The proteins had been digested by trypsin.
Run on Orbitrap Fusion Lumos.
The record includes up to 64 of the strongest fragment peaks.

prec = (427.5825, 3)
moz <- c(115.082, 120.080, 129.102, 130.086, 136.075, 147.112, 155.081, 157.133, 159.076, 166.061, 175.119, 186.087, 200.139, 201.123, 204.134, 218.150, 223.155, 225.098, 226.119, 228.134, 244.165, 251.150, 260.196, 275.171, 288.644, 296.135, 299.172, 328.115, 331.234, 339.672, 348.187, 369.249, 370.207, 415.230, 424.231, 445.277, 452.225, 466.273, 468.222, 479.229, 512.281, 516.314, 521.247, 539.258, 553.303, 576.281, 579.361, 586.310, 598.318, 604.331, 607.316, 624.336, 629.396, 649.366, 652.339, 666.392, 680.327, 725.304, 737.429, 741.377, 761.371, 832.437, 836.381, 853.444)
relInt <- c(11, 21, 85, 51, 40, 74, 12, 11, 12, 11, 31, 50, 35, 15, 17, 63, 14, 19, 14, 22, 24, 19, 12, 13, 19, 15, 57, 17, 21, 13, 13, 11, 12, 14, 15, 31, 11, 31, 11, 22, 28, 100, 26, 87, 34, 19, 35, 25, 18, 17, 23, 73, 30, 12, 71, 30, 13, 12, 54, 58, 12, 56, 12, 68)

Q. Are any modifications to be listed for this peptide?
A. None to report.

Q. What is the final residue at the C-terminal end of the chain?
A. The residue is lysine (K).

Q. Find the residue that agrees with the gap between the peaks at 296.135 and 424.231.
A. Delta = 128.096; match: lysine (K) (residue mass 128.095).

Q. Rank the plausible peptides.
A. ASHKDILANIAK [firm]

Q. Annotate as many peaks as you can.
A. y1 (147.112) | y2 (218.150) | y3 (331.234) | y4 (445.277) | y5 (516.314) | y6 (629.396) | b2 (159.076) | b3 (296.135) | b4 (424.231) | b5 (539.258) | b6 (652.339) | y1-H2O (129.102) | y1-NH3 (130.086) | y2-H2O (200.139) | y2-NH3 (201.123) | b5-H2O (521.247) | int. LAN (299.172) | int. ANIA (370.207) | int. SHKD (468.222)

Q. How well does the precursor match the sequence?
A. +0.7 ppm, based on a calculated m/z of 427.5822.